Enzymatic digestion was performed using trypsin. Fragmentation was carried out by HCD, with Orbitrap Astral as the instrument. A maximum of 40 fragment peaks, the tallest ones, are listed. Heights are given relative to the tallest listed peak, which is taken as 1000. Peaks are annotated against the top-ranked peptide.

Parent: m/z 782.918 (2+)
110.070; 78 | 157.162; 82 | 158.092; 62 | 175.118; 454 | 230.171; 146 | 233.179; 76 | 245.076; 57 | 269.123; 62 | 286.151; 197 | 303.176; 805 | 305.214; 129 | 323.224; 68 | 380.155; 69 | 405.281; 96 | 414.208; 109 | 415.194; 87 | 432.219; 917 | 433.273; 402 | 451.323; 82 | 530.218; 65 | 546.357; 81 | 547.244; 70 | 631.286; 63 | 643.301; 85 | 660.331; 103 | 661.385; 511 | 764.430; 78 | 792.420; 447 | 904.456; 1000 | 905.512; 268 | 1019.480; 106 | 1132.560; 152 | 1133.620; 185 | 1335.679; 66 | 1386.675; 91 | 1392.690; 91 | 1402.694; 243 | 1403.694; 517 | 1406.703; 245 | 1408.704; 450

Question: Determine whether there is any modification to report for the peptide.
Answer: Yes, the peptide has a TMTpro tag on the N-terminus.

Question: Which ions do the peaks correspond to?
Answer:
mz,ion
158.09,y1-NH3
175.12,y1
245.08,internal DE
286.15,y2-NH3
303.18,y2
305.21,cleaved tag
405.28,a1
414.21,y3-H2O
415.19,y3-NH3
432.22,y3
433.27,b1
530.22,y4-NH3
546.36,b2
547.24,y4
643.30,y5-NH3
660.33,y5
661.39,b3
764.43,a4
792.42,b4
904.46,y7
905.51,b5
1019.48,y8
1132.56,y9
1133.62,b7

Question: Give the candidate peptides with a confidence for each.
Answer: [TMTpro]-QLDMILDEQR (confident, 99%)

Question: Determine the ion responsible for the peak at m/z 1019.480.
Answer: m/z 1019.480 = y8; the last 8 residues (DMILDEQR), charge 1+.

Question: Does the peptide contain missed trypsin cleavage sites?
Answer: No site was missed.

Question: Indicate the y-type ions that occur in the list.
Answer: y1, y2, y3, y4, y5, y7, y8 and y9.